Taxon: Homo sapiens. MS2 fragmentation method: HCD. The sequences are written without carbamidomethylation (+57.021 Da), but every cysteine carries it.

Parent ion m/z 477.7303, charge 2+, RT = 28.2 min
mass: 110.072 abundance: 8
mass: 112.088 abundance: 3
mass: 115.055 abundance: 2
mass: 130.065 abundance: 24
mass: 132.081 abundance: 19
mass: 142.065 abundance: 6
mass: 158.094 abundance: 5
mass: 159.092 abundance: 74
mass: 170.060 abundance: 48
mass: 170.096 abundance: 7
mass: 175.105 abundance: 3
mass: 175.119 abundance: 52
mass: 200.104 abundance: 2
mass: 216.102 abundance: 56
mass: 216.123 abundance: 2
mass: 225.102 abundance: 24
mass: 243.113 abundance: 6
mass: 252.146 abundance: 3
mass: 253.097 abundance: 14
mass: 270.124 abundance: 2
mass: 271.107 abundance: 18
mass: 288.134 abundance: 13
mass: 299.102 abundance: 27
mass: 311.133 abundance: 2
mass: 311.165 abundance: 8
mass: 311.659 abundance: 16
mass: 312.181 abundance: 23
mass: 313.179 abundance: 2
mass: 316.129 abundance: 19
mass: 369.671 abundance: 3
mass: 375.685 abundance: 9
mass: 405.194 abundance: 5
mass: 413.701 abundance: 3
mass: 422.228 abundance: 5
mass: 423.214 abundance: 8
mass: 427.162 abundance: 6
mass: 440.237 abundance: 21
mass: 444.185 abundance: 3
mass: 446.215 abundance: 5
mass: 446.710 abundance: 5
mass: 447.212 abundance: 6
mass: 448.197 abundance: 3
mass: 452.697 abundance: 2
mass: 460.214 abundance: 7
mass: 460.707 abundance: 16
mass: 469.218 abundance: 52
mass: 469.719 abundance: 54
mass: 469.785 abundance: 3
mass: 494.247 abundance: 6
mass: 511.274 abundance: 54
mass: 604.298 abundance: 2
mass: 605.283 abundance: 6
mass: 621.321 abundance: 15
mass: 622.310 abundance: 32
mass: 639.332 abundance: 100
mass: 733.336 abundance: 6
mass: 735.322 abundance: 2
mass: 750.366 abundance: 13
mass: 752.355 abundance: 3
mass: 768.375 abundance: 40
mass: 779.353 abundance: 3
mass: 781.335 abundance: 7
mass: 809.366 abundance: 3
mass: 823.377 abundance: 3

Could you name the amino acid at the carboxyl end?
R = arginine.

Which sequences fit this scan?
WEQAQHR [0.99]

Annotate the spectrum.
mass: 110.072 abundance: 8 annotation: immonium H
mass: 112.088 abundance: 3 annotation: immonium R-NH3
mass: 115.055 abundance: 2 annotation: unknown
mass: 130.065 abundance: 24 annotation: unknown
mass: 132.081 abundance: 19 annotation: unknown
mass: 142.065 abundance: 6 annotation: unknown
mass: 158.094 abundance: 5 annotation: y1-NH3
mass: 159.092 abundance: 74 annotation: immonium W
mass: 170.060 abundance: 48 annotation: unknown
mass: 170.096 abundance: 7 annotation: unknown
mass: 175.105 abundance: 3 annotation: unknown
mass: 175.119 abundance: 52 annotation: y1
mass: 200.104 abundance: 2 annotation: internal QA
mass: 216.102 abundance: 56 annotation: unknown
mass: 216.123 abundance: 2 annotation: unknown
mass: 225.102 abundance: 24 annotation: unknown
mass: 243.113 abundance: 6 annotation: unknown
mass: 252.146 abundance: 3 annotation: unknown
mass: 253.097 abundance: 14 annotation: unknown
mass: 270.124 abundance: 2 annotation: unknown
mass: 271.107 abundance: 18 annotation: unknown
mass: 288.134 abundance: 13 annotation: a2
mass: 299.102 abundance: 27 annotation: unknown
mass: 311.133 abundance: 2 annotation: unknown
mass: 311.165 abundance: 8 annotation: unknown
mass: 311.659 abundance: 16 annotation: y5-NH3^2
mass: 312.181 abundance: 23 annotation: y2
mass: 313.179 abundance: 2 annotation: unknown
mass: 316.129 abundance: 19 annotation: b2
mass: 369.671 abundance: 3 annotation: unknown
mass: 375.685 abundance: 9 annotation: y6-H2O^2
mass: 405.194 abundance: 5 annotation: unknown
mass: 413.701 abundance: 3 annotation: unknown
mass: 422.228 abundance: 5 annotation: y3-H2O
mass: 423.214 abundance: 8 annotation: y3-NH3
mass: 427.162 abundance: 6 annotation: b3-NH3
mass: 440.237 abundance: 21 annotation: y3
mass: 444.185 abundance: 3 annotation: b3
mass: 446.215 abundance: 5 annotation: unknown
mass: 446.710 abundance: 5 annotation: unknown
mass: 447.212 abundance: 6 annotation: unknown
mass: 448.197 abundance: 3 annotation: unknown
mass: 452.697 abundance: 2 annotation: unknown
mass: 460.214 abundance: 7 annotation: unknown
mass: 460.707 abundance: 16 annotation: unknown
mass: 469.218 abundance: 52 annotation: p-NH3^2
mass: 469.719 abundance: 54 annotation: p-NH3^2 isotope
mass: 469.785 abundance: 3 annotation: unknown
mass: 494.247 abundance: 6 annotation: y4-NH3
mass: 511.274 abundance: 54 annotation: y4
mass: 604.298 abundance: 2 annotation: unknown
mass: 605.283 abundance: 6 annotation: unknown
mass: 621.321 abundance: 15 annotation: unknown
mass: 622.310 abundance: 32 annotation: y5-NH3
mass: 639.332 abundance: 100 annotation: y5
mass: 733.336 abundance: 6 annotation: unknown
mass: 735.322 abundance: 2 annotation: unknown
mass: 750.366 abundance: 13 annotation: y6-H2O
mass: 752.355 abundance: 3 annotation: unknown
mass: 768.375 abundance: 40 annotation: y6
mass: 779.353 abundance: 3 annotation: unknown
mass: 781.335 abundance: 7 annotation: unknown
mass: 809.366 abundance: 3 annotation: unknown
mass: 823.377 abundance: 3 annotation: unknown

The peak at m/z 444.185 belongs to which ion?
The ion b3 accounts for m/z 444.185: the first 3 residues (WEQ), charge 1+.

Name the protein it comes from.
Interleukin-9 receptor (IL9R, Q01113), residues 192 to 198.

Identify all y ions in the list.
y1, y2, y3, y4, y5 and y6.

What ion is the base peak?
m/z 639.332, ion y5, the last 5 residues (QAQHR), charge 1+.